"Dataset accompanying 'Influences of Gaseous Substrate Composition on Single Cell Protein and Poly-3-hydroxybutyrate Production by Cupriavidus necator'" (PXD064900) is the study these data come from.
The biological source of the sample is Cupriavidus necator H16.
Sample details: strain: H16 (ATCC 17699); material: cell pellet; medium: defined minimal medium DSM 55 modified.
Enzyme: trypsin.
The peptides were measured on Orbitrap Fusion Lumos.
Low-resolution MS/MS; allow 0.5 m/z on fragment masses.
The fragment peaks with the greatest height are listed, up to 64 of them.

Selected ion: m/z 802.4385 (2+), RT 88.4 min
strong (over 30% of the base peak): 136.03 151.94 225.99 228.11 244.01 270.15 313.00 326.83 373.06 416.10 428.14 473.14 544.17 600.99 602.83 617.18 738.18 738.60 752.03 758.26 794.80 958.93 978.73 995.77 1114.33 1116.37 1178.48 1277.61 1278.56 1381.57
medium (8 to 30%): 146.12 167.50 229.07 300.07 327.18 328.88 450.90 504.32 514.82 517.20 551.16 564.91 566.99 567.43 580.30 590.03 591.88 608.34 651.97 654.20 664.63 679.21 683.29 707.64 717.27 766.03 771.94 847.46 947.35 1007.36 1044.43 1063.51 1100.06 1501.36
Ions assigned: y4 at 473.14; y5 at 544.17; y7 at 758.26; y10 at 1063.51; y11 at 1178.48; y12 at 1277.61; b2 at 228.11; b3 at 327.18; b6-H2O at 580.30; a7 at 717.27; y12 13C at 1278.56
Candidates:
- INVVDGFTVDAPKTK [confident]
Mass error: +0.5 ppm
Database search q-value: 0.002
Observed mass: 1602.862 Da
Stretches of unproven order: I1-N2, G6-T8, V9-D10, P12-K15